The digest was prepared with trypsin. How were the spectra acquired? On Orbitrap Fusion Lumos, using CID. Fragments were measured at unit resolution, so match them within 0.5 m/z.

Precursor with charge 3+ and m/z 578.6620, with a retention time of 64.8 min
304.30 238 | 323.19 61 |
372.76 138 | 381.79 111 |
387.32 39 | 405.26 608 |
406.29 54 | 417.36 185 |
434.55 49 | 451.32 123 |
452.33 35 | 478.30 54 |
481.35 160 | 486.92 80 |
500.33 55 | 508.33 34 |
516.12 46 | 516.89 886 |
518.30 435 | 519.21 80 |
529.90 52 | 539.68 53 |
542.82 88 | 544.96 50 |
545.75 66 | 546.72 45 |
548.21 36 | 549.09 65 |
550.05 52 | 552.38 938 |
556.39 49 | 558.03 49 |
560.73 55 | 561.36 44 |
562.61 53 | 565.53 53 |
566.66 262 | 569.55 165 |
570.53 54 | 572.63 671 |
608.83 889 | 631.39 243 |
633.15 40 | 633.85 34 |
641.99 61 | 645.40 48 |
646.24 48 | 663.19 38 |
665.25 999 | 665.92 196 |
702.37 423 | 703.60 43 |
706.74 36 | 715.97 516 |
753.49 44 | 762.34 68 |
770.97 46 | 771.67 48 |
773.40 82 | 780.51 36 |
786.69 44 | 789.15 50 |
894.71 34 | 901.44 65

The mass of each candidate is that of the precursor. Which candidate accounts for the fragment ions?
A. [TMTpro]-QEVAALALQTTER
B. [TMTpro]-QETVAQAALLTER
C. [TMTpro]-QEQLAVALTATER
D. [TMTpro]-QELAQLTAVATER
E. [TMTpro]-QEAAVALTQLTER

B ([TMTpro]-QETVAQAALLTER). A count of matched b and y ions gives 4 for A, 13 for B, 3 for C, 6 for D and 8 for E.

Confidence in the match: 99%
Identified fragments: 304.30 y2 | 381.79 b4^2 | 405.26 y3 | 406.29 y3 M+1 | 417.36 b5^2 | 451.32 y8^2 | 481.35 b6^2 | 486.92 y9^2 | 500.33 y4-18 | 516.89 b7^2 | 518.30 y4 | 519.21 y4 M+1 | 552.38 b8^2 | 572.63 p-18^3 | 608.83 b9^2 | 631.39 y5 | 645.40 b3-18 | 665.25 b10^2 | 702.37 y6 | 715.97 b11^2 | 762.34 b4 | 773.40 y7 | 901.44 y8